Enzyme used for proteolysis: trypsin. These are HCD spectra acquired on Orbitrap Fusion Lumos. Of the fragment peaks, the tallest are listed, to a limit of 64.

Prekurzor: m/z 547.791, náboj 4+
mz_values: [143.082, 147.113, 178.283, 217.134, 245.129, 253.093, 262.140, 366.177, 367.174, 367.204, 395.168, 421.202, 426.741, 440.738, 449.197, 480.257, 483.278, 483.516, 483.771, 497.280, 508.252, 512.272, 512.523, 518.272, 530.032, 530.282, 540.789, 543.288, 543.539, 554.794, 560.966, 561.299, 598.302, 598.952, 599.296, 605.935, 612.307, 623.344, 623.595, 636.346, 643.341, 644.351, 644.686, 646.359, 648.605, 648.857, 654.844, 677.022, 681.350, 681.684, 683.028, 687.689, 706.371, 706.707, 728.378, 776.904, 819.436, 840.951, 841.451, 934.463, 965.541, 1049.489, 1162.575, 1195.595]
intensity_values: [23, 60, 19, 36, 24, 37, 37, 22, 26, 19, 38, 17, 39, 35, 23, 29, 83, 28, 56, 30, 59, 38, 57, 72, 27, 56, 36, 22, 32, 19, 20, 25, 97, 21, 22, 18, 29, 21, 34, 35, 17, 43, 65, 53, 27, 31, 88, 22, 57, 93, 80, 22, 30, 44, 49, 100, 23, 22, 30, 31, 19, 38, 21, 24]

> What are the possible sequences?
AADHLKPFLDDSTLRFVDK, very high

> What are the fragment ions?
776.904 y13^2
598.302 y10^2
681.684 b18^3 iso1
654.844 y11^2
483.278 y8^2
518.272 y13^3
644.686 y16^3 iso1
147.113 y1
508.252 b5
681.350 b18^3
512.523 y17^4 iso1
530.282 y18^4 iso1
483.771 y16^4 iso1
728.378 y12^2
706.707 y18^3 iso1
644.351 y16^3
395.168 b4
512.272 y17^4
262.140 y2
253.093 DH internal
217.134 PF-CO internal
540.789 y9^2
636.346 b6
440.738 b8^2
543.539 p-NH3^4
706.371 y18^3
497.280 b9^2
612.307 b11^2
480.257 a5
483.516 y16^4
530.032 y18^4
367.174 a4
561.299 b15^3 iso1
245.129 PF internal
1195.595 y10
143.082 b2
366.177 DHL internal
543.288 p-H2O^4
560.966 b15^3
554.794 b10^2
965.541 y8
367.204 b7^2